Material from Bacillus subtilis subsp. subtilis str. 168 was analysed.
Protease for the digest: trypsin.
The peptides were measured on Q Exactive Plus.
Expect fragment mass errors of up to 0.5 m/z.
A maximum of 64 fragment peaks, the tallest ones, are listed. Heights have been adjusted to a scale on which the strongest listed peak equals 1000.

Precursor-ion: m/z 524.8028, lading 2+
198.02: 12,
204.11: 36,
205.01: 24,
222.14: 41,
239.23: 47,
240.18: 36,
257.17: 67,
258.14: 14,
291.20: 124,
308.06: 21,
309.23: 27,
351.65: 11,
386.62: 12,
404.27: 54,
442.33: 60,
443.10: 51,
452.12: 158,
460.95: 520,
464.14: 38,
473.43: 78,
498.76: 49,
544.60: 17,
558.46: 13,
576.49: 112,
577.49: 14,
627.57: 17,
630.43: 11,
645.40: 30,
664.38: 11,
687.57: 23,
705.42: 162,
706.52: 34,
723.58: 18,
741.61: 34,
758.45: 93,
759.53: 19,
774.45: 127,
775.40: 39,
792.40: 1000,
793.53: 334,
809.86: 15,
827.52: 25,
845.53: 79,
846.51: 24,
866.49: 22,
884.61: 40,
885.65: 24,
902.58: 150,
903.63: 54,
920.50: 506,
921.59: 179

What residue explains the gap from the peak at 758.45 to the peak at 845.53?
The match is serine (S): gap 87.08, residue mass 87.03.

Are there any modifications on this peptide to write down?
None.

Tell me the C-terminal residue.
That is lysine (K).

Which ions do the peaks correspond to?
{"204.11": "y2", "291.20": "y3", "404.27": "y4", "576.49": "y6", "705.42": "y7", "792.40": "y8", "920.50": "y9", "460.95": "y9++", "257.17": "b2", "473.43": "b4", "645.40": "b6", "758.45": "b7", "845.53": "b8", "902.58": "b9", "774.45": "y8-H2O", "239.23": "b2-H2O", "827.52": "b8-H2O", "884.61": "b9-H2O", "452.12": "b9++ or y9-H2O++", "577.49": "y6 M+1", "706.52": "y7 M+1", "759.53": "b7 M+1", "793.53": "y8 M+1", "846.51": "b8 M+1", "903.63": "b9 M+1", "921.59": "y9 M+1"}

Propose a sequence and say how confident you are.
1. KKSEATLSGK (prob. 99%)